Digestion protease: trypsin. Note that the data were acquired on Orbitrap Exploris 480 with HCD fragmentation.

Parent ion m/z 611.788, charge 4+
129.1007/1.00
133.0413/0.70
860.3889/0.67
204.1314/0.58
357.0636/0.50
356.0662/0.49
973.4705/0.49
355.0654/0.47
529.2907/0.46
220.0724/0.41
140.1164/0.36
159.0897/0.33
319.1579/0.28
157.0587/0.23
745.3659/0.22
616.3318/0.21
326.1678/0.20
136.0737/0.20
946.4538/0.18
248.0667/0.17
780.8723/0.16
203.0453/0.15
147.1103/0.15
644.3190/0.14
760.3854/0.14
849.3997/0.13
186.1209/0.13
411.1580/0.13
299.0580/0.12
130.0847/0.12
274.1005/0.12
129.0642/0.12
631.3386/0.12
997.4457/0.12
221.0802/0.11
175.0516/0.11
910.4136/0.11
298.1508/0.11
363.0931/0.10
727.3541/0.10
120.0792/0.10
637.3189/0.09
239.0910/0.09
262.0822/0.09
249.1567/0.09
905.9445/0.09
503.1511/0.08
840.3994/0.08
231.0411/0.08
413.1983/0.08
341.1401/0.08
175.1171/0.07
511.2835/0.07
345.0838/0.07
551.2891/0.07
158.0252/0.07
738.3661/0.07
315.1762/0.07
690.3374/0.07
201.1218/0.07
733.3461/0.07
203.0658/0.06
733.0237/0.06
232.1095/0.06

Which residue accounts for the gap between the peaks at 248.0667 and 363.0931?
The peaks are 115.0264 apart, matching aspartate (D) with residue mass 115.0269.

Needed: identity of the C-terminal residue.
Lysine, written K.

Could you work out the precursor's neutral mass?
From (m/z − 1.00728) × 4 we get 2443.123 Da.

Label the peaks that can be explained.
147.1103 -> y1, 204.1314 -> y2, 319.1579 -> y3, 529.2907 -> y5, 616.3318 -> y6, 745.3659 -> y7, 860.3889 -> y8, 973.4705 -> y9, 551.2891 -> y10++, 644.3190 -> y11++, 780.8723 -> y14++, 849.3997 -> y15++, 905.9445 -> y16++, 733.0237 -> y20+++, 248.0667 -> b2, 363.0931 -> b3, 129.1007 -> y1-H2O, 130.0847 -> y1-NH3, 186.1209 -> y2-H2O, 511.2835 -> y5-H2O, 727.3541 -> y7-H2O, 840.3994 -> y15-H2O++, 345.0838 -> b3-H2O, 503.1511 -> b5-H2O, 133.0413 -> a1, 220.0724 -> a2, 203.0658 -> int. SD, 274.1005 -> int. DGT, 315.1762 -> int. WK, 326.1678 -> int. PLD, 411.1580 -> int. HTGD, 413.1983 -> int. SPLD, 159.0897 -> imm(W)

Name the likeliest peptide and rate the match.
C(cam)SDGTILHTGDWKIDESPLDGK
Match confidence: 0.99
Competing matches: nothing close

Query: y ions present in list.
y1, y2, y3, y5, y6, y7, y8, y9, y10, y11, y14, y15, y16 and y20.

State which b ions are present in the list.
b2 and b3.

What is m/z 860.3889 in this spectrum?
The signal at m/z 860.3889 is annotated y8: the last 8 residues (DESPLDGK), charge 1+.